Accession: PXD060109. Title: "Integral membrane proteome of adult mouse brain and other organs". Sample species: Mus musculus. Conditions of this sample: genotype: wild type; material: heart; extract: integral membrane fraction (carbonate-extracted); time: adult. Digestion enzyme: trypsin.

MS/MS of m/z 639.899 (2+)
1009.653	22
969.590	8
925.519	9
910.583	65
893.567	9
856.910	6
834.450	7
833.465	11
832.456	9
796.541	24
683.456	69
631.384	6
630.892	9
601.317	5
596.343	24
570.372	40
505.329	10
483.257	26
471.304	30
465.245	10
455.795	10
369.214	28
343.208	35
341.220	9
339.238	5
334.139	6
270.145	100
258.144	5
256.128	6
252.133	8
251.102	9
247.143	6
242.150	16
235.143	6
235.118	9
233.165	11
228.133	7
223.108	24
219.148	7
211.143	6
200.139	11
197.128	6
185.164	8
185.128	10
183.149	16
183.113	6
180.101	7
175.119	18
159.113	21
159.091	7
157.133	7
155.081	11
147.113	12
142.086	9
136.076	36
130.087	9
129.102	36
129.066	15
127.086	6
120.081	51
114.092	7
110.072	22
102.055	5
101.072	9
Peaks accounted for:
y1 175.119
y3 343.208
y4 471.304
y5 570.372
y6 683.456
y7 796.541
y8 910.583
y8++ 455.795
y9 1009.653
y9++ 505.329
b1 142.086
b2 270.145
b3 369.214
b4 483.257
b5 596.343
b2-H2O 252.133
b4-H2O 465.245
a1 114.092
a2 242.150
a3 341.220
parent-H2O++ 630.892
parent-NH3++ 631.384
internal QV-CO 200.139
internal QV 228.133
imm(Q) 101.072
Interpretation: [Formyl]-LQVNILVKPAR
Reliability: very likely
Other candidates: none in contention
Molecular formula: C58H103N17O15
Theoretical neutral mass: 1277.7820 Da
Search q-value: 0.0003
Source protein: Platelet glycoprotein 4 (Cd36, Q08857)
Order not fixed by the main ion series: P9-A10